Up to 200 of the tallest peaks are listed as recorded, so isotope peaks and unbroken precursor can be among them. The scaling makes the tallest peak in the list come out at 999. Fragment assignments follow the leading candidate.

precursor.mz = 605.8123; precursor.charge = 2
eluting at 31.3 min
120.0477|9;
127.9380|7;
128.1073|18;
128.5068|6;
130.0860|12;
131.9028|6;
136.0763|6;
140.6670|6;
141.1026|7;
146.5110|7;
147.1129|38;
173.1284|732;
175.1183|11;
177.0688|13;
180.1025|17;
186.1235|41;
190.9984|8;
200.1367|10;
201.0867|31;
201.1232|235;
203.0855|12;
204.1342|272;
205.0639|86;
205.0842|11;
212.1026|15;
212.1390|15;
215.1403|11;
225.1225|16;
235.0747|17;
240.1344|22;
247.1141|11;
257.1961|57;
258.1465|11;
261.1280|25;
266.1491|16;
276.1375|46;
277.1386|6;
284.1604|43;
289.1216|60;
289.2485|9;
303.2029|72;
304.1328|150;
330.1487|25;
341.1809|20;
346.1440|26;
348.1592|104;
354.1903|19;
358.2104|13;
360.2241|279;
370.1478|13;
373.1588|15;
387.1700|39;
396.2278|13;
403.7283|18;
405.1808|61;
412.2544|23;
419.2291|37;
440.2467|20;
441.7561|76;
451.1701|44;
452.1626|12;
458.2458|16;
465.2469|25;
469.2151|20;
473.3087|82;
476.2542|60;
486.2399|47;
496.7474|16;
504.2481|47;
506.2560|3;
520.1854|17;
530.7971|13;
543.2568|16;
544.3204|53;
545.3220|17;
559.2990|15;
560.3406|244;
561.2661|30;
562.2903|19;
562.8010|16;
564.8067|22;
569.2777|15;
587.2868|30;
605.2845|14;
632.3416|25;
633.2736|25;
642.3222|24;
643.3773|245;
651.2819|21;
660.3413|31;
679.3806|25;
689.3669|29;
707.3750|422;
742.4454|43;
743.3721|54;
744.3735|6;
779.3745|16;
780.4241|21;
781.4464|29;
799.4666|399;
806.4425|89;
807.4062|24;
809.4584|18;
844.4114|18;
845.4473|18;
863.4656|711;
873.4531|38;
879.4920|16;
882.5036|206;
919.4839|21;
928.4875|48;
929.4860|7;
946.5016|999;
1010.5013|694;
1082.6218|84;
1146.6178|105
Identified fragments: 147.1129: y1+ +K, 204.1342: y2+ +G, 303.2029: y3+ +V, 360.2241: y4+ +G, 473.3087: y5+ +L, 560.3406: y6+ +S, 707.3750: y7+ +M[Oxidation], 354.1903: y7++, 806.4425: y8+ +V, 403.7283: y8++, 863.4656: y9+ +G, 1010.5013: y10+ +M[Oxidation], 562.2903: y11++ +I, 201.1232: b2+ +SI, 348.1592: b3+ +M[Oxidation], 405.1808: b4+ +G, 504.2481: b5+ +V, 651.2819: b6+ +M[Oxidation], 130.0860: y1-NH3+, 186.1235: y2-H2O+, 643.3773: y7-CH4SO+, 689.3669: y7-H2O+, 742.4454: y8-CH4SO+, 799.4666: y9-CH4SO+, 845.4473: y9-H2O+, 946.5016: y10-CH4SO+, 496.7474: y10-H2O++, 284.1604: b3-CH4SO+, 330.1487: b3-H2O+, 341.1809: b4-CH4SO+, 387.1700: b4-H2O+, 486.2399: b5-H2O+, 587.2868: b6-CH4SO+, 633.2736: b6-H2O+, 173.1284: a2+, 476.2542: a5+, 177.0688: internal-M[Oxidation]G-CO, 205.0639: internal-M[Oxidation]G, 235.0747: internal-M[Oxidation]S, 240.1344: internal-SLG-H2O, 258.1465: internal-SLG, 261.1280: internal-IM[Oxidation], 304.1328: internal-M[Oxidation]GV, 451.1701: internal-M[Oxidation]GVM[Oxidation]
Top hit: SIM[Oxidation]GVM[Oxidation]SLGVGK
Assignment confidence: 0.99
Calculated mass: 1209.6097 Da; Share of listed intensity explained: 79%; Cleavages seen: 11 of 11; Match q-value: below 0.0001; Precursor neutral mass: 1209.610 Da

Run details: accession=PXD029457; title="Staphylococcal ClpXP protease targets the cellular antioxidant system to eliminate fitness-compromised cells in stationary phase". The biological material was derived from Staphylococcus aureus. The enzyme used for digestion was trypsin. Spectrometer: Orbitrap Fusion Lumos.